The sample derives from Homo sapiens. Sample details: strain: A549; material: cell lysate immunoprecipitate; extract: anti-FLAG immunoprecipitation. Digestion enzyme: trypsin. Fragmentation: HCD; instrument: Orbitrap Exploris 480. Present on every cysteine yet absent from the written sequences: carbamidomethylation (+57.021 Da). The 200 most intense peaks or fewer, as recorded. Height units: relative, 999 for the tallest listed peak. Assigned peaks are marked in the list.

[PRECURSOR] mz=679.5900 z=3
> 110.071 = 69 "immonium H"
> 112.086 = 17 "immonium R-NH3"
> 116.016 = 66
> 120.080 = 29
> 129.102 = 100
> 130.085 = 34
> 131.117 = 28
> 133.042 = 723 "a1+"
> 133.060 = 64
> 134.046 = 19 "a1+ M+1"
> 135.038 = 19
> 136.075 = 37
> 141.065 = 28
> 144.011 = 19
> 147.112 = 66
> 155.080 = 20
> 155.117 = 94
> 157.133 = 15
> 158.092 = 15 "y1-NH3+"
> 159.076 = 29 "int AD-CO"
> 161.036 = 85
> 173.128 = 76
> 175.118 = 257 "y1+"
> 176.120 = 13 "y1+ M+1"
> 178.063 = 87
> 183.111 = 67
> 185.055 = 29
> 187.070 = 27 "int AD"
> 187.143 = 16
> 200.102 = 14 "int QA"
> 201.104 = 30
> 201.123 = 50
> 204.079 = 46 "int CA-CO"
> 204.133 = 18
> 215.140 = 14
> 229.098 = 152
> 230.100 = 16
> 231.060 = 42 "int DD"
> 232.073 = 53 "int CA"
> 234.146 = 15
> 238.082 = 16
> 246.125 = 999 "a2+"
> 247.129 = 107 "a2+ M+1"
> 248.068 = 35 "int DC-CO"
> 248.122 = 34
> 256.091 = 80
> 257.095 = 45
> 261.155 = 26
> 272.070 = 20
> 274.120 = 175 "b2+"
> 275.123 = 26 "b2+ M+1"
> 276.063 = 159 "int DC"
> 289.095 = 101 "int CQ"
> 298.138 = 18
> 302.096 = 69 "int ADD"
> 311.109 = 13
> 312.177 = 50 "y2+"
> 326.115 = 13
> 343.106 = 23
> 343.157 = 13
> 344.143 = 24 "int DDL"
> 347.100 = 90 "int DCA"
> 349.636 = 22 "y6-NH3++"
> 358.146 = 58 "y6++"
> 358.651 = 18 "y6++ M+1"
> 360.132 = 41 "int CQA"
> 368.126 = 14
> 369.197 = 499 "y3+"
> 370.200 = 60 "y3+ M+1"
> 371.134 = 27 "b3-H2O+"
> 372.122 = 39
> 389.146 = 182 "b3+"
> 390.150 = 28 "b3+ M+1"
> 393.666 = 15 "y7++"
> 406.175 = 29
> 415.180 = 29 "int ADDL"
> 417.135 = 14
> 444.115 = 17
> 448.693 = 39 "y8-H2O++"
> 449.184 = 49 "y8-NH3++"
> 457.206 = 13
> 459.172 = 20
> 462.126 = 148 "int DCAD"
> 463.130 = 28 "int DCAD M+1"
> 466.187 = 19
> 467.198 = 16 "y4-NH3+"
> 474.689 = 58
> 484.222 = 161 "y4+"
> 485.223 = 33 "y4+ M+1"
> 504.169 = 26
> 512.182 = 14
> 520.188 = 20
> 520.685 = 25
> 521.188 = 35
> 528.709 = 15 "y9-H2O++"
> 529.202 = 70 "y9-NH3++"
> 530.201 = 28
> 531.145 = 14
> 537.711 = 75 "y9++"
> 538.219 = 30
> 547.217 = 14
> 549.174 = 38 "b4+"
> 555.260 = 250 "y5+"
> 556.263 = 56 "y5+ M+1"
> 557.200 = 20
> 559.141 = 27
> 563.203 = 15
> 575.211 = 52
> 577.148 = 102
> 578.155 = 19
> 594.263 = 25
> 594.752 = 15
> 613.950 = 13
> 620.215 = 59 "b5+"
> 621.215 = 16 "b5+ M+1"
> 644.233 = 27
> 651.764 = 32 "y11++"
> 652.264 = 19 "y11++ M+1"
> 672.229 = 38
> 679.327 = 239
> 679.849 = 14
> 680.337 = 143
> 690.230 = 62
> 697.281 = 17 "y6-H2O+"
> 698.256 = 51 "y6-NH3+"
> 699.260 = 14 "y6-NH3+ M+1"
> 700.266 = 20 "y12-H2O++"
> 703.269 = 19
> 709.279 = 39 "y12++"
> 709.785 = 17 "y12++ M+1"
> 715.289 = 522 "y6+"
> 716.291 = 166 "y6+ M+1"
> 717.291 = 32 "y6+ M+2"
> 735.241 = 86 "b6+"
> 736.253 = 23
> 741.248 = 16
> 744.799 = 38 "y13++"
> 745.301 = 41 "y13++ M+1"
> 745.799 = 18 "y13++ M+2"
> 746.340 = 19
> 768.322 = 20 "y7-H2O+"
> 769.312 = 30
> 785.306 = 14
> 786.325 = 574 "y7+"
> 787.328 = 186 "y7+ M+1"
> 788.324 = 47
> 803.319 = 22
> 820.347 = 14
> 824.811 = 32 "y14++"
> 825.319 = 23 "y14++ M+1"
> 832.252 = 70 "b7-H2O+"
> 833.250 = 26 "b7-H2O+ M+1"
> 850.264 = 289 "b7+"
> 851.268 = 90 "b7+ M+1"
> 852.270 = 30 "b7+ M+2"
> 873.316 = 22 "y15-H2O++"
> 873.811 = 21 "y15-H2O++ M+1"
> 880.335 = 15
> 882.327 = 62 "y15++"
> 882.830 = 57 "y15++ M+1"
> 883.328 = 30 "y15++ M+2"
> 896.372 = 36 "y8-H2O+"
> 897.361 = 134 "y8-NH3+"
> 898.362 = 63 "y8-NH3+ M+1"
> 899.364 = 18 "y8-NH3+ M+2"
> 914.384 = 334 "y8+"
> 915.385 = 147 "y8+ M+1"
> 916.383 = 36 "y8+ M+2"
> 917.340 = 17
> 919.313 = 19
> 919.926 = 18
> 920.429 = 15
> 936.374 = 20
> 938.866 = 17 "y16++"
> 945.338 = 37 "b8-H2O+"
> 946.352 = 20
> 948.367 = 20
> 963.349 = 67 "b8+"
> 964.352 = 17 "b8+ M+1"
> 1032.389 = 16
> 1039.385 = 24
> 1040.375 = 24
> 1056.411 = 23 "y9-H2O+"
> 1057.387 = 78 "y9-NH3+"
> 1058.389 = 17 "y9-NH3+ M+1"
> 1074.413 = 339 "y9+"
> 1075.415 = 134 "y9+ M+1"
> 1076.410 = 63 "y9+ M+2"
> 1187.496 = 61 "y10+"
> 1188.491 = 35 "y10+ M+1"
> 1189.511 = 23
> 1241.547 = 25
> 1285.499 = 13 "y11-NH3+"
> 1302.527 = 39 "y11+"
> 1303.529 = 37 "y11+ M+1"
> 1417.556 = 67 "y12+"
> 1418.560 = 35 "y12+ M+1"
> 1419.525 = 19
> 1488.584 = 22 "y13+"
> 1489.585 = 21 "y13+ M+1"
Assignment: CLDCADDLCQACADGHR [very strong]
Modifications: only the fixed ones | Elemental formula: C76H121N27O31S4 | Precursor error: -6.0 ppm | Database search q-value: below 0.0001 | From protein: E3 ubiquitin-protein ligase TRIM56 (TRIM56, Q9BRZ2) | Neutral mass: 2035.748 Da | Order taken from the database: none